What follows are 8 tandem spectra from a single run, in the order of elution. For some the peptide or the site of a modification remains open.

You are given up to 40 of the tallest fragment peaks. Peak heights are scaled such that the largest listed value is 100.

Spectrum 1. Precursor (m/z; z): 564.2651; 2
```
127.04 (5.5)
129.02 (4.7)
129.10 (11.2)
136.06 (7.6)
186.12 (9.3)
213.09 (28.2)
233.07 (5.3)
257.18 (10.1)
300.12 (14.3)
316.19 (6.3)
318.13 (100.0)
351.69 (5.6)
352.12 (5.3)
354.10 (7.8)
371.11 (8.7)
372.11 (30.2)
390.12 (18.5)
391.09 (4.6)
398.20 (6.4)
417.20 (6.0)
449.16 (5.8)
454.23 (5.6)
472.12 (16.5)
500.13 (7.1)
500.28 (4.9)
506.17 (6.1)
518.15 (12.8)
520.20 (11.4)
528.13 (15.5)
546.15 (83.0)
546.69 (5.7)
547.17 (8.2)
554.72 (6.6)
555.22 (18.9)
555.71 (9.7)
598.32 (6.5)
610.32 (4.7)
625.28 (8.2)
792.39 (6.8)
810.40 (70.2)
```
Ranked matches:
#1 GKPDPDTVPDS: 0.95
Modifications: none
Backbone bonds with an ion: 5 of 10
Labelled peaks: b2 (186.12) | y3-H2O (300.12) | y3 (318.13) | b4 (398.20) | y4 (417.20) | b9^2 (454.23) | PDPDTV internal (625.28) | b8-H2O (792.39) | b8 (810.40)

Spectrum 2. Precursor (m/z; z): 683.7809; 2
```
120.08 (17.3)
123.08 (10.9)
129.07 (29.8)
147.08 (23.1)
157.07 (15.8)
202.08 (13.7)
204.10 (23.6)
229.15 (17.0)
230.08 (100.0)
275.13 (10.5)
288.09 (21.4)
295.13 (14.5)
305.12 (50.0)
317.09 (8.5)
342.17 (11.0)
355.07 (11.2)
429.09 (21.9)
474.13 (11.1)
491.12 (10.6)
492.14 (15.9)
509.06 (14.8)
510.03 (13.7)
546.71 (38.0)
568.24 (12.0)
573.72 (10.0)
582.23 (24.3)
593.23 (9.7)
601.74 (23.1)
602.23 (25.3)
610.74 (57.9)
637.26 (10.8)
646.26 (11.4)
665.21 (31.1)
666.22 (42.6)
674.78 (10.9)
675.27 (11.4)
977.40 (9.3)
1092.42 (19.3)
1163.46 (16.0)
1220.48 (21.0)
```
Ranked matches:
#1 NSDTHSSTFDAGAG: 0.90
Modifications: none
Backbone bonds with an ion: 6 of 13
Labelled peaks: Imm-F (120.08) | y2-H2O (129.07) | y2 (147.08) | b2 (202.08) | y3 (204.10) | y4 (275.13) | b10^2 (546.71) | b11-NH3^2 (573.72) | b11^2 (582.23) | b12-H2O^2 (601.74) | b12-NH3^2 (602.23) | b12^2 (610.74) | b13-H2O^2 (637.26) | b13^2 (646.26) | precursor-H2O^2 (674.78) | precursor-H2O^2 13C (675.27) | b9 (977.40) | b10 (1092.42) | b11 (1163.46) | b12 (1220.48)

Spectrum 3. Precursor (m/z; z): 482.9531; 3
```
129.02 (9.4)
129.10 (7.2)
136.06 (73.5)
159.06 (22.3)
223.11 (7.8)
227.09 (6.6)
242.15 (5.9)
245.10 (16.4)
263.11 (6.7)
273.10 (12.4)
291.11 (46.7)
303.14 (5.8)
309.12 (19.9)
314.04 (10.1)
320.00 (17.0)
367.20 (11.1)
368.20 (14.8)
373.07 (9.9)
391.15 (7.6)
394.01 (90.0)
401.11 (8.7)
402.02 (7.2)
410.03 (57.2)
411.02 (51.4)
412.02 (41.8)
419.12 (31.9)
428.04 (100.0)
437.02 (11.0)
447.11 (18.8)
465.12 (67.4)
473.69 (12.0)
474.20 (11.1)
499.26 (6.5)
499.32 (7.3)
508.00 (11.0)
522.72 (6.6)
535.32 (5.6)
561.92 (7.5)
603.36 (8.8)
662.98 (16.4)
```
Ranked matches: no confident match

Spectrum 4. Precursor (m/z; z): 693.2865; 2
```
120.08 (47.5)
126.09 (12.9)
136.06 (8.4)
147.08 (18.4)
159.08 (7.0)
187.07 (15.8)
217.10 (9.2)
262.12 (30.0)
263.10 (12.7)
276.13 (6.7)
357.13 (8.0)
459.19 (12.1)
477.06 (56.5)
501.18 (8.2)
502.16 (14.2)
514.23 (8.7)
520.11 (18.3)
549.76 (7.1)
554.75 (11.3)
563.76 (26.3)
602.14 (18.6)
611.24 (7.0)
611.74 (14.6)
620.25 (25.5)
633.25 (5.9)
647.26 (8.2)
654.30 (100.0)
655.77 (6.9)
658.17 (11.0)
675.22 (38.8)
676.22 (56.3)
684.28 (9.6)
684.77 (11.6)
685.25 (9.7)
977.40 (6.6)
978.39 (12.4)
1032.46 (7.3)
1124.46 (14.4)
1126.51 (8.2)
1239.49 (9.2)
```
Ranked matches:
#1 FNSDTHSSTFDAG: 0.90
Modifications: none
Backbone bonds with an ion: 6 of 12
Labelled peaks: Imm-F (120.08) | y2 (147.08) | b2 (262.12) | b11-H2O^2 (611.24) | b11-NH3^2 (611.74) | b11^2 (620.25) | b12-NH3^2 (647.26) | b12^2 (655.77) | y7 (684.28) | precursor-NH3^2 (684.77) | b9 (977.40) | b10 (1124.46) | b11 (1239.49)

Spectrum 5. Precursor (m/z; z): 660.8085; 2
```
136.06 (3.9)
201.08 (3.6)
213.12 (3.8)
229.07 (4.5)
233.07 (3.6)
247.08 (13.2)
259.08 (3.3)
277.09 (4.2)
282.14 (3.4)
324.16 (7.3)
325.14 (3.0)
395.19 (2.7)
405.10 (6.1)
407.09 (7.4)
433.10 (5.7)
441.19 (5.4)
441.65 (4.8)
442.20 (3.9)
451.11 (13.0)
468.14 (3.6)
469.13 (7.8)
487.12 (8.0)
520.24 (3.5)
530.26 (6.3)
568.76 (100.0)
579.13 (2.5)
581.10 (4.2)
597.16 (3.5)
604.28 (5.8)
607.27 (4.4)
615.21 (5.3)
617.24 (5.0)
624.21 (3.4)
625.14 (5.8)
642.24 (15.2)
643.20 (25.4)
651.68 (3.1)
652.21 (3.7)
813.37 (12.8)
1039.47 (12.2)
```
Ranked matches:
#1 (ac)-AAPPEPGEPEER: 0.90
Modifications: acetylation on the N-terminus
Backbone bonds with an ion: 5 of 11
Labelled peaks: b3 (282.14) | PPE internal (324.16) | APPE internal (395.19) | y9^2 (520.24) | y4 (530.26) | y10^2 (568.76) | y11^2 (604.28) | PPEPGE internal (607.27) | y7 (813.37) | y9 (1039.47)

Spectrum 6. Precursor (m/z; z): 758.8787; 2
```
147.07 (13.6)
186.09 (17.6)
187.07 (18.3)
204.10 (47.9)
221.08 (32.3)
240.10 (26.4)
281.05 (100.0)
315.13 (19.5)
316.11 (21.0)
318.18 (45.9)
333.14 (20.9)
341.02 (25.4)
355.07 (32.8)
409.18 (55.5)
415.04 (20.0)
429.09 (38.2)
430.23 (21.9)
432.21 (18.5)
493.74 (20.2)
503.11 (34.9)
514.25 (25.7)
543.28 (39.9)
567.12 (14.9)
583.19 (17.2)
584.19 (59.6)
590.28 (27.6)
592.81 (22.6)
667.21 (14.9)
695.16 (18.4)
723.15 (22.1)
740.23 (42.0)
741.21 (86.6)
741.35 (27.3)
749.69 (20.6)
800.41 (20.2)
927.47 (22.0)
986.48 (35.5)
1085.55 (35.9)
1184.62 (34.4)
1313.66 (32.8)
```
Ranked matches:
#1 STEKGSPLGEVVEQG: 0.90
Modifications: none
Backbone bonds with an ion: 6 of 14
Labelled peaks: y2-H2O (186.09) | y2-NH3 (187.07) | y2 (204.10) | y3-H2O (315.13) | y3-NH3 (316.11) | y3 (333.14) | y4 (432.21) | b10^2 (493.74) | y5-NH3 (514.25) | b11^2 (543.28) | b6 (590.28) | b12^2 (592.81) | b8 (800.41) | y9 (927.47) | b10 (986.48) | b11 (1085.55) | b12 (1184.62) | b13 (1313.66)

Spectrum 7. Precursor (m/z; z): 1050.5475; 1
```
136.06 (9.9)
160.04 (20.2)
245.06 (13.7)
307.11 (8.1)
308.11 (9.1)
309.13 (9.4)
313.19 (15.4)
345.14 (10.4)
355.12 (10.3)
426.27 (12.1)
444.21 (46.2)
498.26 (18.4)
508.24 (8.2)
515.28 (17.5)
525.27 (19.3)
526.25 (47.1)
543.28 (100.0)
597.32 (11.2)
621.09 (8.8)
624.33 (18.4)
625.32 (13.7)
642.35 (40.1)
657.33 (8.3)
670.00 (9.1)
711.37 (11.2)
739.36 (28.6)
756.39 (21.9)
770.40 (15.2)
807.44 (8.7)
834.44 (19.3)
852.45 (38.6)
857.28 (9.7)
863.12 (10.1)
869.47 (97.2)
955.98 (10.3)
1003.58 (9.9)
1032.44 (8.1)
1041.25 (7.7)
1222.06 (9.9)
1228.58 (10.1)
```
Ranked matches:
#1 VTENVVNLY: 0.95
Modifications: none
Backbone bonds with an ion: 5 of 8
Labelled peaks: NVV internal (313.19) | TEN internal (345.14) | VVNL internal (426.27) | b4 (444.21) | a5 (515.28) | b5-H2O (525.27) | b5-NH3 (526.25) | b5 (543.28) | b6-H2O (624.33) | b6-NH3 (625.32) | b6 (642.35) | b7-NH3 (739.36) | b7 (756.39) | b8-NH3 (852.45) | b8 (869.47)

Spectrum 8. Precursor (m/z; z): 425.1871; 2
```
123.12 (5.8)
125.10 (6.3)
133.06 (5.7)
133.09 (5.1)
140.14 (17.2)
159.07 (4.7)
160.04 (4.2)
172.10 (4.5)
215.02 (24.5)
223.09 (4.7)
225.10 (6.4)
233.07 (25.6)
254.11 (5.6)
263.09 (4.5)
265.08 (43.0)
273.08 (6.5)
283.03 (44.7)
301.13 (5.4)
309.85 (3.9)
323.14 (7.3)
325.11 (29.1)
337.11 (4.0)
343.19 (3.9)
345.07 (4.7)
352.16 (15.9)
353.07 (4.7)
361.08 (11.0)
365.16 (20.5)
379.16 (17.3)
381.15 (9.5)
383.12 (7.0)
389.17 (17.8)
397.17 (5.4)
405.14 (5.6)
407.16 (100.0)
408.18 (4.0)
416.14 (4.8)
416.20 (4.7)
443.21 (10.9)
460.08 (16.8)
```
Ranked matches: unassigned

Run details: Sample from Homo sapiens. Experimental condition: strain: A375; material: melanoma cells; genotype: wild type; extract: MHC class I immunopeptides (mild acid elution); method: Orbitrap Astral, data dependent acquisition. There was no protease digestion in this experiment. The spectra were recorded with HCD fragmentation.